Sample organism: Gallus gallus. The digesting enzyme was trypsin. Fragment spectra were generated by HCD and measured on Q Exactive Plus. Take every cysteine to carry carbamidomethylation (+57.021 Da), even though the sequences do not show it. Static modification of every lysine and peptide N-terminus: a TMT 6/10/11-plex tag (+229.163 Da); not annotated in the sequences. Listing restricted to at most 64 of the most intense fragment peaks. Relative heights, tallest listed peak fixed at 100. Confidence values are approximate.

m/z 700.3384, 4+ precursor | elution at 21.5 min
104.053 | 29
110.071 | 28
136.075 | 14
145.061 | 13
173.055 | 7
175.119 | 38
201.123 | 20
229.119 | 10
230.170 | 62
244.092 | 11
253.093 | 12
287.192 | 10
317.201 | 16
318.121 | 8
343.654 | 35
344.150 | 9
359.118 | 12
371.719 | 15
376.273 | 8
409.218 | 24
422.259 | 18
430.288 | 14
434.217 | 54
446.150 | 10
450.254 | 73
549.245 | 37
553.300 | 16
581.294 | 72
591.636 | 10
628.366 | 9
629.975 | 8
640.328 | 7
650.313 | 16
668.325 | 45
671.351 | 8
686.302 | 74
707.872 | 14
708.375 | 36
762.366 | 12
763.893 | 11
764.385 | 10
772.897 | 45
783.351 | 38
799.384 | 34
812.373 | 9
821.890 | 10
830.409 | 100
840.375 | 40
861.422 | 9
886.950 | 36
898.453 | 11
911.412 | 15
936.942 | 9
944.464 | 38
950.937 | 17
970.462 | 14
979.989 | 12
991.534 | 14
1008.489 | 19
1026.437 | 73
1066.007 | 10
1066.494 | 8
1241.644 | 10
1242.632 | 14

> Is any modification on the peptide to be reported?
Yes, modified as follows: deamidation on N5.

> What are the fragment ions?
175.119: y1 +R, 434.217: y3 +VC, 549.245: y4 +D, 686.302: y5 +H, 343.654: y5^2, 799.384: y6 +I, 898.453: y7 +V, 708.375: y9^2 +CK, 772.897: y10^2 +E, 830.409: y11^2 +D, 886.950: y12^2 +I, 591.636: y12^3, 944.464: y13^2 +D, 629.975: y13^3, 979.989: y14^2 +A, 1008.489: y15^2 +G, 1066.007: y16^2 +N[Deamidated], 287.192: b1 +G, 450.254: b2 +Y, 581.294: b3 +M, 668.325: b4 +S, 783.351: b5 +N[Deamidated], 840.375: b6 +G, 911.412: b7 +A, 1026.437: b8 +D, 950.937: b13^2, 318.121: y2-NH3, 763.893: y10-H2O^2, 764.385: y10-NH3^2, 821.890: y11-NH3^2, 650.313: b4-H2O, 422.259: a2, 553.300: a3, 640.328: a4, 812.373: a6, 145.061: int. N[Deamidated]G-CO, 173.055: int. N[Deamidated]G, 201.123: int. DI-CO, 229.119: int. DI, 244.092: int. N[Deamidated]GA, 253.093: int. HD, 359.118: int. N[Deamidated]GAD, 762.366: int. DECK, 104.053: imm. M, 110.071: imm. H, 136.075: imm. Y, 230.170: intact tag

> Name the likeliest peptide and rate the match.
GYMSN[Deamidated]GADIDECKVIHDVCR, probability 99%

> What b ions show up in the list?
b1, b2, b3, b4, b5, b6, b7, b8 and b13.

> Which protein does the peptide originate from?
Fibrillin-1 (FBN1, A0A8V0ZDK1), residues 2393 to 2412.

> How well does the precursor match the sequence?
The computed m/z is 700.3383; the error is therefore +0.2 ppm.

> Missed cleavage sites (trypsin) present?
1, located after K13.